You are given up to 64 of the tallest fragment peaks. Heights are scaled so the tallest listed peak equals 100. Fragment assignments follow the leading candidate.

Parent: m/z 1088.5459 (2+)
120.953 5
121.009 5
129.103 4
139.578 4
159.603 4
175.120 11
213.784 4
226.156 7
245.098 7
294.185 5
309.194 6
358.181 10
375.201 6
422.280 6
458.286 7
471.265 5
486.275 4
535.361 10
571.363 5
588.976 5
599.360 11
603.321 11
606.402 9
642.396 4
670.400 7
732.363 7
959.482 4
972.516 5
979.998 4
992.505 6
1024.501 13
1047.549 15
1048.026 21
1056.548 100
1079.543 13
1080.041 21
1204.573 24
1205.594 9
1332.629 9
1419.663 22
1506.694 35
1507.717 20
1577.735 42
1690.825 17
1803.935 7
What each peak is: y1 +R 175.12, y3 +AE 375.20, y5 +EV 603.32, y6 +E 732.36, y8 +NI 959.48, y11 +GGM 1204.57, y12 +Q 1332.63, y13 +S 1419.66, y14 +S 1506.69, y15 +A 1577.74, y16 +I 1690.83, y19 2+ +PM[+15.9949]I 1024.50, b2 +KP 226.16, b4 +M[+15.9949]I 486.28, b5 +I 599.36, b6 +A 670.40, b9 +SSQ 972.52, y19-CH4SO 2+ 992.51, b3-CH4SO 309.19, b4-CH4SO 422.28, b5-CH4SO 535.36, b6-CH4SO 606.40, a4 458.29, a5 571.36, parent-CH4SO 2+ 1056.55, parent-H2O 2+ 1079.54, parent-NH3 2+ 1080.04, int PM[+15.9949] 245.10, int PM[+15.9949]I 358.18, int PM[+15.9949]II 471.27
Interpretation: KPM[+15.9949]IIASSQGGMNIEEVAER
Reliability: 99%
Calculated mass: 2175.0664 Da
Error: +5.0 ppm
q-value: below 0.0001
Neutral mass: 2175.077 Da
Residues whose order the peaks leave open: M3-I4, G10-M12, N13-I14, E16-V17, A18-E19

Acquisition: Sampled organism(s): Saccharomyces cerevisiae. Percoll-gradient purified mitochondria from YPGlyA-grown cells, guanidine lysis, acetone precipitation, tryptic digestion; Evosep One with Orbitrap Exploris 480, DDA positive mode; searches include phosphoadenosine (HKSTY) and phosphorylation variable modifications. Sample details: material: mitochondria; genotype: fmp40 deletion; method: Orbitrap Exploris 480, DDA positive mode. Protease used: trypsin. For these spectra the fragmentation method was HCD.